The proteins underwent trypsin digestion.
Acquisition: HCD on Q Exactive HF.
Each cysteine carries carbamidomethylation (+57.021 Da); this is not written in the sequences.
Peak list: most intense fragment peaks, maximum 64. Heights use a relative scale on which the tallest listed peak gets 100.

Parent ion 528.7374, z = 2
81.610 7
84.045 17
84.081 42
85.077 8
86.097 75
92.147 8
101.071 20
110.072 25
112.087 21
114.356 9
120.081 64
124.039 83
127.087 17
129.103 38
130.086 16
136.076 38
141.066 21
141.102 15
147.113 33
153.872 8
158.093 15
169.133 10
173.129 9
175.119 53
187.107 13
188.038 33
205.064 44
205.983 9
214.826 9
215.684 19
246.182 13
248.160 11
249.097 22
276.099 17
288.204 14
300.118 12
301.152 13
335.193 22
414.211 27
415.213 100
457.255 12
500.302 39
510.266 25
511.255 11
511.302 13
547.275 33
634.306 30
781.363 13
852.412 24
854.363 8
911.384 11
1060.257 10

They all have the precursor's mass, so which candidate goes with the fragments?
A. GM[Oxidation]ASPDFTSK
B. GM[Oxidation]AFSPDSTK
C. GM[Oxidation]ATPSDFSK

B - GM[Oxidation]AFSPDSTK. b and y ions matched: 6 for A, 9 for B and 5 for C.

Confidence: 99%
Fragment ions:
mz,ion
84.081,imm K-NH3
120.081,imm F
129.103,y1-H2O
130.086,y1-NH3
141.066,b2-CH4SO
147.113,y1
205.064,b2
248.160,y2
276.099,b3
300.118,SPD internal
335.193,y3
547.275,y5
634.306,y6
781.363,y7
852.412,y8